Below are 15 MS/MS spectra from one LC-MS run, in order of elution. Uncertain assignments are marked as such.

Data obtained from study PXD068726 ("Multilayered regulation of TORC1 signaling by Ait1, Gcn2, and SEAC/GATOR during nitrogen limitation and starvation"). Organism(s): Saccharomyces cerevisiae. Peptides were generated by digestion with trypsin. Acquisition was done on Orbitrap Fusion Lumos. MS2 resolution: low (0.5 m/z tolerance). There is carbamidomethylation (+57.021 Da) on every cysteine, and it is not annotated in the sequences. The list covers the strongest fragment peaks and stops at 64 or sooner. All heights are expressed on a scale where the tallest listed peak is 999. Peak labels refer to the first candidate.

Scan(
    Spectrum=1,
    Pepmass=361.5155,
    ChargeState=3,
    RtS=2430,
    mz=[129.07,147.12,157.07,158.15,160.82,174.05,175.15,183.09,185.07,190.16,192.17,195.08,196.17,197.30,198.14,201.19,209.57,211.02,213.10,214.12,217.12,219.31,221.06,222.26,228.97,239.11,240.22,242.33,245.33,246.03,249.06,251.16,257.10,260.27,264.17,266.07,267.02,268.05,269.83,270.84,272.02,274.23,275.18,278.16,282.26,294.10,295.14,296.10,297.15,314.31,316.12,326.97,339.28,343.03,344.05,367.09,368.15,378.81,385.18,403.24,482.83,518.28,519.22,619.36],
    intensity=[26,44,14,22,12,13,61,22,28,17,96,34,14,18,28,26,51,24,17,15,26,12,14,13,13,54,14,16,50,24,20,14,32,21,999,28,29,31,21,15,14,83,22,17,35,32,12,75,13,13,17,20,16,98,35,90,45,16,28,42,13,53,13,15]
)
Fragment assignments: none
What it could be: none found

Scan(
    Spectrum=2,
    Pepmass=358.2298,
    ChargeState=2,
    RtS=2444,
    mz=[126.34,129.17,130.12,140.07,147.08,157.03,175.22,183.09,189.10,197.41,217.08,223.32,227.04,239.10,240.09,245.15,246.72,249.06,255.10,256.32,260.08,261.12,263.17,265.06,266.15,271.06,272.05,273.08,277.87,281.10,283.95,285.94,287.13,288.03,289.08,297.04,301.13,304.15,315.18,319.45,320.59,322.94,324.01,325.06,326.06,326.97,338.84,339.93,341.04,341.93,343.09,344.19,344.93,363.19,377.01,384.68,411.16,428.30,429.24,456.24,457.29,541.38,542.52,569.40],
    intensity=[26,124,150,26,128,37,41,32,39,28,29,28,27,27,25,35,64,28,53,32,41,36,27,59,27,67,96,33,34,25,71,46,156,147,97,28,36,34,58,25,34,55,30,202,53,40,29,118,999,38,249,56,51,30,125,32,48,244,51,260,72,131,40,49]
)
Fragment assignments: none
What it could be: unassigned

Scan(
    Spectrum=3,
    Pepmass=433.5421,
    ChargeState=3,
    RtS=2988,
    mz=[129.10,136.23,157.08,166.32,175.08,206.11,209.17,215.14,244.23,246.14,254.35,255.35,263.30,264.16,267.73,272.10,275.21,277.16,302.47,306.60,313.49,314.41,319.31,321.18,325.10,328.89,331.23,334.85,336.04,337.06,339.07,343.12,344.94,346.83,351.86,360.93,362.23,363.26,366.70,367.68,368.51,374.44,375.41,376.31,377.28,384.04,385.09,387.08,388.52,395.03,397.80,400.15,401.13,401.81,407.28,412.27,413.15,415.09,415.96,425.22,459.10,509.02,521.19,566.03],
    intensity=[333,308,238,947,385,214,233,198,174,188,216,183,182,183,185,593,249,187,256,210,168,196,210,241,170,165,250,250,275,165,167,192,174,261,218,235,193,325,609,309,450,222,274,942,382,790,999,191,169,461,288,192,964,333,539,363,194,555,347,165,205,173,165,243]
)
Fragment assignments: none
What it could be: unassigned

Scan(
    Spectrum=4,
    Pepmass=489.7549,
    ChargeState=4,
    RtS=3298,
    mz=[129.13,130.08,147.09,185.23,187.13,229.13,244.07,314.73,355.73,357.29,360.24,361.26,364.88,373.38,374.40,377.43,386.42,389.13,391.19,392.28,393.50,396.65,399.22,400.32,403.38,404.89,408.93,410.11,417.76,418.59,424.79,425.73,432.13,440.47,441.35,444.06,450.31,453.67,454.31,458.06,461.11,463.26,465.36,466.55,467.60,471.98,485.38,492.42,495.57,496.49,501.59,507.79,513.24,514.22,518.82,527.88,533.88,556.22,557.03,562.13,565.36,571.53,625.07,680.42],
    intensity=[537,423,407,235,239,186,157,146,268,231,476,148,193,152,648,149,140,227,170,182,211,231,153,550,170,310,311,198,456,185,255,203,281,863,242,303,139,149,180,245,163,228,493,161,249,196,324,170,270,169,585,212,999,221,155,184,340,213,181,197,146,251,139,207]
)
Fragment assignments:
y1 +K	147.09
y3 +PL	357.29
b3 +REN	400.32
b4 +L	513.24
b6^2 +PH	374.40
b7^2 +S	417.76
b12^3	440.47
a1 or y1-18	129.13
b15-98^3 or b14^3	533.88
prec-98^4	465.36
prec-18^4	485.38
b4 isotope	514.22
What it could be:
#1 RENLPHSVAGTRNS[Phospho]PLK	likely, 75%
#2 RENLPHSVAGT[Phospho]RNSPLK	long shot, 20%

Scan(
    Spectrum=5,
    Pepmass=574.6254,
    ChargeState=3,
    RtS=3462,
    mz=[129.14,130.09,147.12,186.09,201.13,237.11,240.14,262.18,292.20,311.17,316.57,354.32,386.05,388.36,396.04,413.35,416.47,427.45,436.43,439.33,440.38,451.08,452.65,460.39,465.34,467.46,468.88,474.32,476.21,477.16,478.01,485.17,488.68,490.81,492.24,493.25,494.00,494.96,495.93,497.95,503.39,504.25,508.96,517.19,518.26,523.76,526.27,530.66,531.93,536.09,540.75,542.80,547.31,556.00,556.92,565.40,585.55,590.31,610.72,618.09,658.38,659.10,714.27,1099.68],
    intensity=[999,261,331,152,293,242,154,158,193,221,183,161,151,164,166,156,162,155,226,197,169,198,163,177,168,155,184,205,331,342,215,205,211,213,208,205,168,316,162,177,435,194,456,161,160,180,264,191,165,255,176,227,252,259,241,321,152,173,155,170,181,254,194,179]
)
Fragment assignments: none
What it could be: no peptide assigned

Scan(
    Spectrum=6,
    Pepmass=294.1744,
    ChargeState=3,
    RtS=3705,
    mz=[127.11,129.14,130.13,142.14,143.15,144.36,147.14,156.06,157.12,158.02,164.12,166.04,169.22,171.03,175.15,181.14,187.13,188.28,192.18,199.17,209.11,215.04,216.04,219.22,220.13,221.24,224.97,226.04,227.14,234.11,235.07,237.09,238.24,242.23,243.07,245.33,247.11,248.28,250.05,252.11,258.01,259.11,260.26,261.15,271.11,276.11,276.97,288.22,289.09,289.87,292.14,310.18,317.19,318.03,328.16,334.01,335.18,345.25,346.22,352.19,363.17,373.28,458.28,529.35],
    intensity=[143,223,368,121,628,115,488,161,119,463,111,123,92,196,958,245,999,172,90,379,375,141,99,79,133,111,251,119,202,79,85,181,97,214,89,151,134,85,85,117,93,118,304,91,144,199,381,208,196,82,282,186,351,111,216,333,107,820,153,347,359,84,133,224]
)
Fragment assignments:
y1 +R	175.15
y2 +I	288.22
y3 +G	345.25
y4 +I	458.28
y5 +A	529.35
y6^2 +H	334.01
b2 +DV	215.04
b3 +H	352.19
a2	187.13
What it could be:
#1 DVHAIGIR	very likely, 90%
Mods: none
Chemical formula: C38H65N13O11
Mass error: +9.9 ppm
Intensity explained: 29%

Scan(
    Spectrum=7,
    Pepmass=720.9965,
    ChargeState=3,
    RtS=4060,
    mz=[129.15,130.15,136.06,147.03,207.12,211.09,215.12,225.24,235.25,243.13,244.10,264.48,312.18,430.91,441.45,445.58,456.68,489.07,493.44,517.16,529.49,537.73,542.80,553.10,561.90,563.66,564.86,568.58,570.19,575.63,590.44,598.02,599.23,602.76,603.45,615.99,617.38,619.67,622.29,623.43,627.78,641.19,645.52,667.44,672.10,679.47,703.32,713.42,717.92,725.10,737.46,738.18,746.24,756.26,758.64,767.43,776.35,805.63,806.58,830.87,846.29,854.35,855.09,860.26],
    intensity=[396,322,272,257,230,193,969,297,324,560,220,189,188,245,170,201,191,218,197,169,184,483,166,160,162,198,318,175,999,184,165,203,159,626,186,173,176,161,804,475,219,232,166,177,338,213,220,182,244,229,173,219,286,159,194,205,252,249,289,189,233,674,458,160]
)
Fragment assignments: none
What it could be: unknown

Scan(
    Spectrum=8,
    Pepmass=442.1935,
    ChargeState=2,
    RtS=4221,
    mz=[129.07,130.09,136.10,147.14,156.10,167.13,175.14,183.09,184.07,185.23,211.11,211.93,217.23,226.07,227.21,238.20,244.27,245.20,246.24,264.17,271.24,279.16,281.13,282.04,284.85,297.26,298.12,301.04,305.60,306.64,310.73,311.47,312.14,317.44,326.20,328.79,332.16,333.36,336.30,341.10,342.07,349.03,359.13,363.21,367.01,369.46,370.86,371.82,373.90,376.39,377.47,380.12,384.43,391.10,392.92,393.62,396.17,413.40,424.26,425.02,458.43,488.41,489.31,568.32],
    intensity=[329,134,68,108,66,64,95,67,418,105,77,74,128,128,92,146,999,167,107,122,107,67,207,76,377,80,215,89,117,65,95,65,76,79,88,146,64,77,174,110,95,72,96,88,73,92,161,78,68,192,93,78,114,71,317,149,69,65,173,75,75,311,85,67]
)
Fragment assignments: none
What it could be: no confident match

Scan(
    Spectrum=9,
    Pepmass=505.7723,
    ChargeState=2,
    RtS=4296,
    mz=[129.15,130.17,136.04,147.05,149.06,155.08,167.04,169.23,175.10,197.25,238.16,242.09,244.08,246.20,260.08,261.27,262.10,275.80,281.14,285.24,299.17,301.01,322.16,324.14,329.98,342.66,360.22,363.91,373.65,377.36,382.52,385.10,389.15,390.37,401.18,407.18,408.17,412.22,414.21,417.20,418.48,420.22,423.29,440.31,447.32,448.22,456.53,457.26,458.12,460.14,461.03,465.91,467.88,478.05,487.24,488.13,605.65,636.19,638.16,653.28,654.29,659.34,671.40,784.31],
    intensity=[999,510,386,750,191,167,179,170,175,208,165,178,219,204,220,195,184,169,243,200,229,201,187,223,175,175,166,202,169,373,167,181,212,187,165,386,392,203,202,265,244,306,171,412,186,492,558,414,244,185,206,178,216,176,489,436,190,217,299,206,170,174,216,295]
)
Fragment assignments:
y1 +K	147.05
y2 +L	260.08
y4 +NL	487.24
b2 +KI	242.09
b5 +S[Phospho]DN	638.16
y1-18	129.15
y6-98	671.40
y7-98	784.31
b6-98	653.28
prec-98^2	456.53
What it could be:
#1 KIS[Phospho]DNLLK	likely, 80%

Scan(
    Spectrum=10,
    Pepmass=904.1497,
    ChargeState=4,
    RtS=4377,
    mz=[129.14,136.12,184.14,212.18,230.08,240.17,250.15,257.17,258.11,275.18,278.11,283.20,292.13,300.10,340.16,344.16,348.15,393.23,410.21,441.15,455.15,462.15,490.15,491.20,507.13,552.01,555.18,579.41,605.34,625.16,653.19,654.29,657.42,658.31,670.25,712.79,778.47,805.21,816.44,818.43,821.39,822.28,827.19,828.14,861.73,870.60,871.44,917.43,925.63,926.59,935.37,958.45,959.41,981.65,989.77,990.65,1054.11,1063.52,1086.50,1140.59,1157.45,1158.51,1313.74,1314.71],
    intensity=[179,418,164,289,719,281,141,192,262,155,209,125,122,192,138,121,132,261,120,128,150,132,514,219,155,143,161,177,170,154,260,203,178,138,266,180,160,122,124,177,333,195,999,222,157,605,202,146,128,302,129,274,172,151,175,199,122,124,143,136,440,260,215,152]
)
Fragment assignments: none
What it could be: unidentified

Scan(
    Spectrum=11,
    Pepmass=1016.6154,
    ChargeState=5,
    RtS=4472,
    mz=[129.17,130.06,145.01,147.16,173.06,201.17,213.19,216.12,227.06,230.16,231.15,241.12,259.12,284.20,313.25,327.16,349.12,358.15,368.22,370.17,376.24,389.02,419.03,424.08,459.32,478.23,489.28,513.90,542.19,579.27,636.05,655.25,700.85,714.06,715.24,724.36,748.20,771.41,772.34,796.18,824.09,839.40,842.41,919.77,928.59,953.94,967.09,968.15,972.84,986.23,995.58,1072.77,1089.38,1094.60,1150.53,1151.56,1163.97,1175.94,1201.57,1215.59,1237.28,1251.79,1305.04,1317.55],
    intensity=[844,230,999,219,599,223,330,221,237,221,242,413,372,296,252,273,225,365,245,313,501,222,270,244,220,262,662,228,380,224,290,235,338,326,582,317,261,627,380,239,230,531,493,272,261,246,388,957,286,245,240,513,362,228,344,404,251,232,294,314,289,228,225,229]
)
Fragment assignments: none
What it could be: no reliable match

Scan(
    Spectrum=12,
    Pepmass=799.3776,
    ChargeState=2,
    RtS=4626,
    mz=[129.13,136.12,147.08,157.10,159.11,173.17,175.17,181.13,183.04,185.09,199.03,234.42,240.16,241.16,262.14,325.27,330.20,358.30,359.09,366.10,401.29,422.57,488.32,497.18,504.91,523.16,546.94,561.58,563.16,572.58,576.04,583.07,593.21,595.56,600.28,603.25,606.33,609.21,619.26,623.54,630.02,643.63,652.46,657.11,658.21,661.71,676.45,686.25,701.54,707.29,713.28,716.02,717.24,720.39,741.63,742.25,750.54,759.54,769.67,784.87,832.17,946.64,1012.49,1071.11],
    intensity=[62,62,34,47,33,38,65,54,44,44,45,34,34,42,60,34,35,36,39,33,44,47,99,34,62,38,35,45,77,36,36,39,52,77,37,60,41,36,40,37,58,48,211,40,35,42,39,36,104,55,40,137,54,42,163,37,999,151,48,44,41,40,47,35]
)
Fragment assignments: none
What it could be: unknown

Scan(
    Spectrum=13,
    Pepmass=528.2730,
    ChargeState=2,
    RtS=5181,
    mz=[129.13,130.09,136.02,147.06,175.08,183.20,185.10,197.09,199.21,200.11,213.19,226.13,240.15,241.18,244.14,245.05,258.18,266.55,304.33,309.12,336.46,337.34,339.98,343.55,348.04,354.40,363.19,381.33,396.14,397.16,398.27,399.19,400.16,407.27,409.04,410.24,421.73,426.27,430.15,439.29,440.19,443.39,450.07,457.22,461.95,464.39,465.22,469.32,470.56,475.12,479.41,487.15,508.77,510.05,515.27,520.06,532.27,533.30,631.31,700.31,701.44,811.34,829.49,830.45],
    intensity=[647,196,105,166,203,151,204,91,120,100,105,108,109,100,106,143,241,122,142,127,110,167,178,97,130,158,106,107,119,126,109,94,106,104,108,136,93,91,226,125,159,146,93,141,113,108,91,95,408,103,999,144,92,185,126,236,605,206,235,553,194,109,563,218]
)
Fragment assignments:
y1 +R	175.08
y4 +PFL	532.27
y5 +V	631.31
y7^2 +ES[Phospho]	464.39
b2 +KE	258.18
y6-98	700.31
y7-98	829.49
b2-18	240.15
b4-98	426.27
a3	397.16
prec-98^2	479.41
y4 isotope	533.30
y6-98 isotope	701.44
y7-98 isotope	830.45
What it could be:
#1 KES[Phospho]VPFLR	very likely, 95%
Mods: phosphorylation on S3
Chemical formula: C45H75N12O15P
Mass error: +9.7 ppm
Intensity explained: 38%

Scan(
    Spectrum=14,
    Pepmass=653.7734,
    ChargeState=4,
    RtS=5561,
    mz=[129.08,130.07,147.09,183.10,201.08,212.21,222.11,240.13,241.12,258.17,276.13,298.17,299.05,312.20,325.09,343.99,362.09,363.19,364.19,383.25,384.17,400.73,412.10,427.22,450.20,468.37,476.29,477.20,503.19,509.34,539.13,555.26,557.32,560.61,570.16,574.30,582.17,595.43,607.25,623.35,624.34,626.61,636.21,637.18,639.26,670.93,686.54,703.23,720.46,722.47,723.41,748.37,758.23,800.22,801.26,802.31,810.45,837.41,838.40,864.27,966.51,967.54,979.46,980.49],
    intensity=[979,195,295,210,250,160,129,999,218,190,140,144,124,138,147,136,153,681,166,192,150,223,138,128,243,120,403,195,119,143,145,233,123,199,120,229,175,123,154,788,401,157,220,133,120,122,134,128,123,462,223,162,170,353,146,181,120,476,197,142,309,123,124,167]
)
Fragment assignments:
y18^2	966.51
b2^2 +KQ	129.08
y2-18	201.08
b2-17	240.13
b5-18	509.34
b8-18	720.46
What it could be:
#1 KQQAAPGGNTS[Phospho]EAS[Phospho]KSGSGGCCIIS	long shot, 10%
#2 KQQAAPGGNTS[Phospho]EASKSGSGGCCIIS[Phospho]	long shot, 10%
#3 KQQAAPGGNTS[Phospho]EASKS[Phospho]GSGGCCIIS	long shot, 5%
#4 KQQAAPGGNTSEASKSGS[Phospho]GGCCIIS[Phospho]	long shot, 5%

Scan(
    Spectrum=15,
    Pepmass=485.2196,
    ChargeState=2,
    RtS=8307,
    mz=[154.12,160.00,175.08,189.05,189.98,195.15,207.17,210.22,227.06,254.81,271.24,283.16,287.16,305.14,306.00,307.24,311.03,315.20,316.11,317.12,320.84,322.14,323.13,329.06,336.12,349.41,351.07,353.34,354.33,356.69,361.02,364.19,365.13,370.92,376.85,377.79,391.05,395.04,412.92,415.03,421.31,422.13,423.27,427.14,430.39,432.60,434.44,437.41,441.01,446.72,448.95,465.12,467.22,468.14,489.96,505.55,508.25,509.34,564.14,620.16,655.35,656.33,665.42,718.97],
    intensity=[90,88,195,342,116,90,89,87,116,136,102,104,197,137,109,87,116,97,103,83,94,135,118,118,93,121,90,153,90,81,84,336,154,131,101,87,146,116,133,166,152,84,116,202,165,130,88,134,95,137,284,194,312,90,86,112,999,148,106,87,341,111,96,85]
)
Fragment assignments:
y1 +R	175.08
y2 +F	322.14
y3 +V	421.31
y4 +S	508.25
y4^2	254.81
y5 +F	655.35
y2-17	305.14
b3-98	364.19
y4 isotope	509.34
y5 isotope	656.33
What it could be:
#1 S[Phospho]FFSVFR	likely, 80%